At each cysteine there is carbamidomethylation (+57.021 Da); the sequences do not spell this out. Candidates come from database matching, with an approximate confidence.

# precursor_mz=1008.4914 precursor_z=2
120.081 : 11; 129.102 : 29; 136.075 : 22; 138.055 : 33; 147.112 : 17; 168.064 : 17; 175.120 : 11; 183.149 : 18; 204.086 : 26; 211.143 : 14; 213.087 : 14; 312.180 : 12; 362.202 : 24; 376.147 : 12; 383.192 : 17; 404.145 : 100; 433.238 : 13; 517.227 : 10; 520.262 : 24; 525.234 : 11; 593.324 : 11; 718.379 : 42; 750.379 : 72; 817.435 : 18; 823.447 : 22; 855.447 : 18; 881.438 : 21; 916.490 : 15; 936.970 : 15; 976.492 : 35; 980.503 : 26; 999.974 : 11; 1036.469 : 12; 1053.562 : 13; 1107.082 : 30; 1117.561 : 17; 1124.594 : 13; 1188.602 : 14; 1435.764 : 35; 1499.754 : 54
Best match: [+27.9949]-DYPLPDVAHVTM[+15.9949]LSASQK (prob. 85%) or something else (prob. 15%)
Chemical formula: C88H138N22O30S
Bond coverage: 11 of 17
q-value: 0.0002
Protein: Cytochrome c oxidase subunit 4 isoform 1, mitochondrial (Cox4i1, P19783)
Protein positions: 43-60
Organism: Mus musculus
Peak identities: b3 = 404.145 | y14^2+ = 750.379 | y14 = 1499.754 | y14-CH4SO^2+ = 718.379 | prec-CH4SO^2+ = 976.492 | y1-H2O = 129.102 | y9 = 980.503 | y3 = 362.202 | y16-CH4SO^2+ = 823.447 | immonium Y = 136.075 | y8 = 881.438 | internal PL-CO = 183.149 | y16^2+ = 855.447 | y8-CH4SO = 817.435 | y10 = 1117.561 | y1 = 147.112 | internal PDVA = 383.192 | y17^2+ = 936.970 | internal PD = 213.087 | y11 = 1188.602 | internal PL = 211.143 | y10-CH4SO = 1053.562 | y4 = 433.238 | y11-CH4SO = 1124.594 | b9 = 1036.469 | a3 = 376.147 | prec-NH3^2+ = 999.974 | internal PLPDVA = 593.324 | b4 = 517.227

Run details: This one is from Mus musculus. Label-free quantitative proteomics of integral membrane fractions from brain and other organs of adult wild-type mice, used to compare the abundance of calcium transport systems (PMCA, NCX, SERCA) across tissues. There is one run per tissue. Conditions of this sample: genotype: wild type; material: spleen; extract: integral membrane fraction (carbonate-extracted); time: adult. enzyme=trypsin.